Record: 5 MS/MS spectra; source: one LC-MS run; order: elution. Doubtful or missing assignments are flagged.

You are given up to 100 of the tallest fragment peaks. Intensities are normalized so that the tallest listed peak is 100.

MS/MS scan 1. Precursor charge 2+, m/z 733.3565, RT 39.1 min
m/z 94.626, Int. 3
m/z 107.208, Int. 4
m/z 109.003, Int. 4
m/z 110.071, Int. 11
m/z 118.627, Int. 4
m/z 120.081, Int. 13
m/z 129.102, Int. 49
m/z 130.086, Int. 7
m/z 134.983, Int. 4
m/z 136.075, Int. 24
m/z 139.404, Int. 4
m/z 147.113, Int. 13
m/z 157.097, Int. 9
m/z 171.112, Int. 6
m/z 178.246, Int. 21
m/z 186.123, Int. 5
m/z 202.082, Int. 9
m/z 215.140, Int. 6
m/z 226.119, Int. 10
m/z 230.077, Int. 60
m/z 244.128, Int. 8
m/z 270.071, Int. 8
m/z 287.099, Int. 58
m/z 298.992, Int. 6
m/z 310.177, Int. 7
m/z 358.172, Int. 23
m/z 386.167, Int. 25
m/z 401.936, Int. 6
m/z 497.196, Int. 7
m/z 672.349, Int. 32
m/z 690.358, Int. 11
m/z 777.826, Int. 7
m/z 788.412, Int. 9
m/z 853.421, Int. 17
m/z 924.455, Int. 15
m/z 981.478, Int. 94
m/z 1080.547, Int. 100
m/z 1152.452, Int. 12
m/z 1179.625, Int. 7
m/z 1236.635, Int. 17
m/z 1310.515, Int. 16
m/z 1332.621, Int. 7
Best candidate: NDGVVGAYW(ox)EIAR (70%)
Peak annotations:
m/z 129.102: internal GV-CO
m/z 136.075: immonium Y
m/z 157.097: internal GV
m/z 202.082: a2
m/z 230.077: b2
m/z 270.071: b3-NH3
m/z 287.099: b3
m/z 358.172: a4
m/z 386.167: b4
m/z 672.349: y5-H2O
m/z 690.358: y5
m/z 853.421: y6
m/z 924.455: y7
m/z 981.478: y8
m/z 1080.547: y9
m/z 1179.625: y10
m/z 1236.635: y11

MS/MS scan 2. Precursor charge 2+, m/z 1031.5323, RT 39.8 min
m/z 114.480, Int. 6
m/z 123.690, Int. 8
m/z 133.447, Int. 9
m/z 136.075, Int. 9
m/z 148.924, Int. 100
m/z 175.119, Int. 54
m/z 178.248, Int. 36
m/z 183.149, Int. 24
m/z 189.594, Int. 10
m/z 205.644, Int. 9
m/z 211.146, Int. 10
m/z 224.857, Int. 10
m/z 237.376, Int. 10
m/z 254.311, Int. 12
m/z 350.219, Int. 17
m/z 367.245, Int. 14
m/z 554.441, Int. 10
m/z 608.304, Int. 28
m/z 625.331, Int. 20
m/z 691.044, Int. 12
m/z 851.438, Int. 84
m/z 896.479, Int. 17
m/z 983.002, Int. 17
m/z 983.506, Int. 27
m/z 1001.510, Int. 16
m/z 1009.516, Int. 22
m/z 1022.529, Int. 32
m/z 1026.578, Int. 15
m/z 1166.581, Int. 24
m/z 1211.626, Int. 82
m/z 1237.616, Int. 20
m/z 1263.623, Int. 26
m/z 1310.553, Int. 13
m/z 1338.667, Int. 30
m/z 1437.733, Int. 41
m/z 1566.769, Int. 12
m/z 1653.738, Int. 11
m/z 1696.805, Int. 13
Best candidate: (+26)-ALREEVTASIDNSYNVVR (90%)
Calculated monoisotopic mass: 2061.0491 Da; Intensity explained: 62%
Peak annotations:
m/z 136.075: immonium Y
m/z 175.119: y1
m/z 183.149: a2
m/z 211.146: b2
m/z 350.219: b3-NH3
m/z 367.245: b3
m/z 608.304: b5-NH3
m/z 625.331: b5
m/z 851.438: y7
m/z 896.479: b8
m/z 983.002: y17²⁺
m/z 983.506: b9
m/z 1022.529: precursor-H2O²⁺
m/z 1166.581: y10
m/z 1211.626: b11
m/z 1237.616: y11
m/z 1338.667: y12
m/z 1437.733: y13
m/z 1566.769: y14

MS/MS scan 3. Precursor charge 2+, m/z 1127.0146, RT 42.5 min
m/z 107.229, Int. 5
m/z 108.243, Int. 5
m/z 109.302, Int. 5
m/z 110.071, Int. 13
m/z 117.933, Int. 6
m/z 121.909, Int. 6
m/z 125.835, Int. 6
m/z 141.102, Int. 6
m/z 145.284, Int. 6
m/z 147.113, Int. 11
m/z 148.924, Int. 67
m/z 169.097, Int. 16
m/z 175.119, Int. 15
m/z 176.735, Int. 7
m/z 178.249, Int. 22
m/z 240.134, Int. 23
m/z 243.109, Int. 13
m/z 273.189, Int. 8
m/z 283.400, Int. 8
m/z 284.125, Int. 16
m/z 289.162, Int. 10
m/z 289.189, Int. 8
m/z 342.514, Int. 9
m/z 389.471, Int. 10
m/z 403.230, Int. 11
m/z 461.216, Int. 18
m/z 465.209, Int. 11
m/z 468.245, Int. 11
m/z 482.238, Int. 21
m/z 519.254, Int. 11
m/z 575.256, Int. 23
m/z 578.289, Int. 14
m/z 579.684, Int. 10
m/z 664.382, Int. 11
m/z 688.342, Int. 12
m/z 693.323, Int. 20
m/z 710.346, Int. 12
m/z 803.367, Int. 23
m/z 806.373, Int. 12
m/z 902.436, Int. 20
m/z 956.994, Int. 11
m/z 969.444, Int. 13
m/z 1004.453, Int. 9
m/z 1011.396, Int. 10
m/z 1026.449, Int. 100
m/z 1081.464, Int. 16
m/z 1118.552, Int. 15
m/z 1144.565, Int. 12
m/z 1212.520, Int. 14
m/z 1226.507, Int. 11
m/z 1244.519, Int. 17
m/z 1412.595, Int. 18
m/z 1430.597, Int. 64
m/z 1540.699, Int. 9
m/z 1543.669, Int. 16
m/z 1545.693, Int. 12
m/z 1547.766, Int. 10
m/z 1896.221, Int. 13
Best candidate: IDPAANQIWW(diox)GYGTETENR (80%) or IDPAANQIW(diox)WGYGTETENR (10%)
Localization is not certain.
Peak annotations for the leading candidate:
m/z 175.119: y1
m/z 240.134: internal PAA
m/z 284.125: internal DPA
m/z 289.162: y2
m/z 468.245: b5
m/z 482.238: internal PAANQ
m/z 519.254: y4
m/z 693.323: b7-NH3
m/z 710.346: b7
m/z 1004.453: y17-NH3²⁺
m/z 1026.449: y9
m/z 1226.507: y10-H2O
m/z 1244.519: y10
m/z 1412.595: y11-H2O
m/z 1430.597: y11
m/z 1543.669: y12

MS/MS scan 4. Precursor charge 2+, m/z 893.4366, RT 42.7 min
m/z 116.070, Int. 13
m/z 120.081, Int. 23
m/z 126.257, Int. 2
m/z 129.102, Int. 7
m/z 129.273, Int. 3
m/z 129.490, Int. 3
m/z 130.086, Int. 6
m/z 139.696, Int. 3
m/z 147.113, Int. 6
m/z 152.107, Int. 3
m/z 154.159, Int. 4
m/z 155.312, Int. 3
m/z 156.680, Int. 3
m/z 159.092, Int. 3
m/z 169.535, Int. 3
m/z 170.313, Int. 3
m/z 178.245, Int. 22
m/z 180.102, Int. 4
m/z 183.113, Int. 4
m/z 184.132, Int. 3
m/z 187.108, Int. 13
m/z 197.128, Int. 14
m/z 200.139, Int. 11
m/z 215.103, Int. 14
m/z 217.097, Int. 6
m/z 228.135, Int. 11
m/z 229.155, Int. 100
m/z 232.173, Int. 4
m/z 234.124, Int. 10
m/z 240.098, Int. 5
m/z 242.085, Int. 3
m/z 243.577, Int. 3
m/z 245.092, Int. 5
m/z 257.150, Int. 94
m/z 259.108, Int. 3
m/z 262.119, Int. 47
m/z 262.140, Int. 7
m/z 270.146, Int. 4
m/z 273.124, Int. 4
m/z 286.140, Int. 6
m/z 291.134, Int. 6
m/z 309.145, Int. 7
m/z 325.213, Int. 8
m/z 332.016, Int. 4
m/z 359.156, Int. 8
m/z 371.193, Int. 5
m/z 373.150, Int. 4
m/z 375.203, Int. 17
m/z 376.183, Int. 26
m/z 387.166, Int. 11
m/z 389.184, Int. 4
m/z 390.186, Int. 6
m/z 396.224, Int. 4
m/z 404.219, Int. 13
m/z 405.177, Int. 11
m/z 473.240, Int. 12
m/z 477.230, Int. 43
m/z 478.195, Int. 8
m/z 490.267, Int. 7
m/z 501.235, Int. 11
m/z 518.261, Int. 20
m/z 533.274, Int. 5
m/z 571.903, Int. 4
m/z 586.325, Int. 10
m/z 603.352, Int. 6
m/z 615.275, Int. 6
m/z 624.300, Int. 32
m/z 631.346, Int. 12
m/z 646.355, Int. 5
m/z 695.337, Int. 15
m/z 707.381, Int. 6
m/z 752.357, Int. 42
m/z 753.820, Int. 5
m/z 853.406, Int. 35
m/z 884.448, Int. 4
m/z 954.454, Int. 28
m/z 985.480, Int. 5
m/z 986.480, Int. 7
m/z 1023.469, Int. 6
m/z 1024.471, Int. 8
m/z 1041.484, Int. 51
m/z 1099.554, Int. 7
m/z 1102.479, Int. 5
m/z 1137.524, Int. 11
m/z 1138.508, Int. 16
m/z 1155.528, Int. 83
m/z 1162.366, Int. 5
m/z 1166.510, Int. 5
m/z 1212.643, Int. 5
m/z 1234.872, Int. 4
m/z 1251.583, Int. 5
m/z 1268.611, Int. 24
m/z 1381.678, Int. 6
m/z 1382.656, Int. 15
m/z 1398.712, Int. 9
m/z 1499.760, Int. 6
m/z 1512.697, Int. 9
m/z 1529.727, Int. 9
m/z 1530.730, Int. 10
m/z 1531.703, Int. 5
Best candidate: LE(me)FNINSTTGAFTNDK (90%)
Calculated monoisotopic mass: 1784.8581 Da; Intensity explained: 74%
Peak annotations:
m/z 120.081: immonium F
m/z 129.102: y1-H2O
m/z 130.086: y1-NH3
m/z 147.113: y1
m/z 200.139: internal NI-CO
m/z 228.135: internal NI
m/z 229.155: a2
m/z 234.124: internal FN-CO
m/z 257.150: b2
m/z 262.119: internal FN
m/z 262.140: y2
m/z 273.124: internal E(me)F-H2O
m/z 291.134: internal E(me)F
m/z 359.156: y3-NH3
m/z 375.203: internal FNI
m/z 376.183: y3
m/z 387.166: internal E(me)FN-H2O
m/z 404.219: b3
m/z 405.177: internal E(me)FN
m/z 477.230: y4
m/z 478.195: internal FTND
m/z 490.267: a4
m/z 501.235: b4-NH3
m/z 518.261: b4
m/z 603.352: a5
m/z 624.300: y5
m/z 631.346: b5
m/z 695.337: y6
m/z 752.357: y7
m/z 853.406: y8
m/z 954.454: y9
m/z 1023.469: y10-H2O
m/z 1024.471: y10-H2O 13C
m/z 1041.484: y10
m/z 1137.524: y11-H2O
m/z 1138.508: y11-NH3
m/z 1155.528: y11
m/z 1251.583: y12-NH3
m/z 1268.611: y12
m/z 1382.656: y13
m/z 1512.697: y14-NH3
m/z 1529.727: y14
m/z 1530.730: y14 13C

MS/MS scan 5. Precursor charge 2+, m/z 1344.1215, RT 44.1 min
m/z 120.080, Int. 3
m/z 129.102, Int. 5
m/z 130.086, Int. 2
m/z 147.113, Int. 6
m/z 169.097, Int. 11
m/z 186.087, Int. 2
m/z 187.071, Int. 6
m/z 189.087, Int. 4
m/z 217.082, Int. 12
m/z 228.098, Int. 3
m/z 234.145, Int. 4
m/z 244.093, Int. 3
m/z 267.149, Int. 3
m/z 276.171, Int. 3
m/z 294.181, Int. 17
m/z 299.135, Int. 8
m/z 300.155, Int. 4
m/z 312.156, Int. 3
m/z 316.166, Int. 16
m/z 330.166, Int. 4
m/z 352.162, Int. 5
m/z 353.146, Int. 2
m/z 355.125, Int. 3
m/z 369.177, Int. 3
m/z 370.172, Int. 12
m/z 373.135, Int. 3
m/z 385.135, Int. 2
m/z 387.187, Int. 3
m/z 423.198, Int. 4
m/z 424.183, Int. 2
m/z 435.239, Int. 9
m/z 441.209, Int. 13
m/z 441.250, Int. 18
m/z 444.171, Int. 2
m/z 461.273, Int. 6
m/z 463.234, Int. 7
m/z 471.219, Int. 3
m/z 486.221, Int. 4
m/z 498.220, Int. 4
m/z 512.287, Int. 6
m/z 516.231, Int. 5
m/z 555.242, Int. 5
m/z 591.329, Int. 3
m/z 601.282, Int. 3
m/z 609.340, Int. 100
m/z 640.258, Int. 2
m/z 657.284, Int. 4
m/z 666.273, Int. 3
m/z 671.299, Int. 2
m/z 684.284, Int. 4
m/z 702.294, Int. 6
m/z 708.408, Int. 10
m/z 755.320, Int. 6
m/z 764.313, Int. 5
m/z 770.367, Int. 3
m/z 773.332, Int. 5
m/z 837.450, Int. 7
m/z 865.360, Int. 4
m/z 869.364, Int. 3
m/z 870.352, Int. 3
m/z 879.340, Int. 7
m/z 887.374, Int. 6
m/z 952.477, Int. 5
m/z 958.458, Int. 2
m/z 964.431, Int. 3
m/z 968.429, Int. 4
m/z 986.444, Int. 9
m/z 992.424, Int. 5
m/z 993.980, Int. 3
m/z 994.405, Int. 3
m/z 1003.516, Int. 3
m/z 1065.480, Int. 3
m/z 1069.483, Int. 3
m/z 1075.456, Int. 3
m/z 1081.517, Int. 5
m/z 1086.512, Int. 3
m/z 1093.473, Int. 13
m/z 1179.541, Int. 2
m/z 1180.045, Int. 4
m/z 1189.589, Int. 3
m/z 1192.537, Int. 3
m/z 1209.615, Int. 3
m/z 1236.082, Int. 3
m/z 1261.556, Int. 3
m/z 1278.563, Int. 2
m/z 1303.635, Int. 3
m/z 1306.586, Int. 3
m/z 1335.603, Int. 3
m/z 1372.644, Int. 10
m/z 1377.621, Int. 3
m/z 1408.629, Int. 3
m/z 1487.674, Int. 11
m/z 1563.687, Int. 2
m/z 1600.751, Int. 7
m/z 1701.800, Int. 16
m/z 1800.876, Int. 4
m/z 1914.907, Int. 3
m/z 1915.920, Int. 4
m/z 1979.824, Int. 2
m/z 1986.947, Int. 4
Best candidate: SELGEGEANVTLDM(diox)KEDEVPAFFK (90%)
Calculated monoisotopic mass: 2686.2320 Da; Intensity explained: 68%
Peak annotations:
m/z 120.080: immonium F
m/z 129.102: y1-H2O
m/z 130.086: y1-NH3
m/z 147.113: y1
m/z 169.097: internal PA
m/z 186.087: internal AN
m/z 187.071: internal GE
m/z 189.087: a2
m/z 217.082: b2
m/z 244.093: internal GEG
m/z 276.171: y2-H2O
m/z 294.181: y2
m/z 300.155: internal ELG
m/z 312.156: b3-H2O
m/z 316.166: internal PAF
m/z 330.166: b3
m/z 369.177: b4-H2O
m/z 373.135: internal GEGE
m/z 387.187: b4
m/z 441.250: y3
m/z 463.234: internal PAFF
m/z 498.220: b5-H2O
m/z 512.287: y4
m/z 516.231: b5
m/z 555.242: b6-H2O
m/z 609.340: y5
m/z 684.284: b7-H2O
m/z 702.294: b7
m/z 708.408: y6
m/z 755.320: b8-H2O
m/z 773.332: b8
m/z 837.450: y7
m/z 869.364: b9-H2O
m/z 870.352: b9-NH3
m/z 887.374: b9
m/z 952.477: y8
m/z 968.429: b10-H2O
m/z 986.444: b10
m/z 1069.483: b11-H2O
m/z 1081.517: y9
m/z 1086.512: y19²⁺
m/z 1179.541: y21²⁺
m/z 1180.045: y21²⁺ 13C
m/z 1209.615: y10
m/z 1236.082: y22²⁺
m/z 1335.603: precursor-NH3²⁺
m/z 1372.644: y11
m/z 1487.674: y12
m/z 1600.751: y13
m/z 1701.800: y14
m/z 1800.876: y15
m/z 1914.907: y16
m/z 1915.920: y16 13C
m/z 1979.824: b18

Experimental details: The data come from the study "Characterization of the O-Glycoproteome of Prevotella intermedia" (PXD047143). The sample was obtained from Prevotella intermedia ATCC 25611 = DSM 20706. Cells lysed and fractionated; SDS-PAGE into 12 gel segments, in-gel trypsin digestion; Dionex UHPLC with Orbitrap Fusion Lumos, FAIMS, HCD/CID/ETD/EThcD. Conditions of this sample: strain: ATCC 25611. Digestion was done with trypsin. Note that the instrument was Orbitrap Fusion Lumos.